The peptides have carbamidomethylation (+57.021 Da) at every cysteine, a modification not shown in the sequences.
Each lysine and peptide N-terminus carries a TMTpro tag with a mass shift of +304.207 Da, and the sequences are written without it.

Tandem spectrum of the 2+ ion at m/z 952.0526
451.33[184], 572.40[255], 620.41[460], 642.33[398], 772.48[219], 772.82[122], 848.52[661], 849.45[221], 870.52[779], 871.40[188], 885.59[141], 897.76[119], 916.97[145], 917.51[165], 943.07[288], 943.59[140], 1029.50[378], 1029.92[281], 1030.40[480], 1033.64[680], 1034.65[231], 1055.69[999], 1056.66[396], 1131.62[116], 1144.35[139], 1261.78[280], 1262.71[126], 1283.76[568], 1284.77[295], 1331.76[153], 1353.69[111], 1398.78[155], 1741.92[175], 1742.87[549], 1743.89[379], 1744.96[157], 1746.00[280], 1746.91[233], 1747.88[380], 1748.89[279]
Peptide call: SLDLDGIIAEVK with a sodium ion in place of a proton (+21.982 Da) (unlocalised) (0.90)
Taxon: Homo sapiens
Precursor neutral mass: 1902.091 Da
Peak assignments:
451.33[184] = y1, 572.40[255] = ?, 620.41[460] = b3, 642.33[398] = y9^2+, 772.48[219] = y4, 772.82[122] = ?, 848.52[661] = b5, 849.45[221] = b5 isotope, 870.52[779] = ?, 871.40[188] = ?, 885.59[141] = y5, 897.76[119] = ?, 916.97[145] = ?, 917.51[165] = ?, 943.07[288] = precursor-18^2+, 943.59[140] = ?, 1029.50[378] = ?, 1029.92[281] = ?, 1030.40[480] = ?, 1033.64[680] = ?, 1034.65[231] = ?, 1055.69[999] = y7, 1056.66[396] = y7 isotope, 1131.62[116] = b8, 1144.35[139] = ?, 1261.78[280] = ?, 1262.71[126] = ?, 1283.76[568] = y9, 1284.77[295] = y9 isotope, 1331.76[153] = ?, 1353.69[111] = b10, 1398.78[155] = y10, 1741.92[175] = ?, 1742.87[549] = ?, 1743.89[379] = ?, 1744.96[157] = ?, 1746.00[280] = ?, 1746.91[233] = ?, 1747.88[380] = ?, 1748.89[279] = ?

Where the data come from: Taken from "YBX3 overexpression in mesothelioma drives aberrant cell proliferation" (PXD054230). The sample was taken from Homo sapiens. The study examines changes in RNA-binding proteins in malignant pleural mesothelioma using orthogonal organic phase separation (OOPS). Interfaces (RNA-bound proteins) and inputs (total proteome) of three patient-derived mesothelioma cell lines and healthy primary control cells grown under standard conditions were TMT-multiplexed and analysed, with each deposited result covering all cell lines. Conditions of this sample: material: cultured cells; mixed conditions: mesothelioma patient-derived cell lines 7T, 8T, 13T and healthy primary control cells. The sample was digested using trypsin. Precursors were fragmented using CID; instrument: Orbitrap Fusion Lumos. Fragment masses are of low resolution, good to about 0.5 m/z.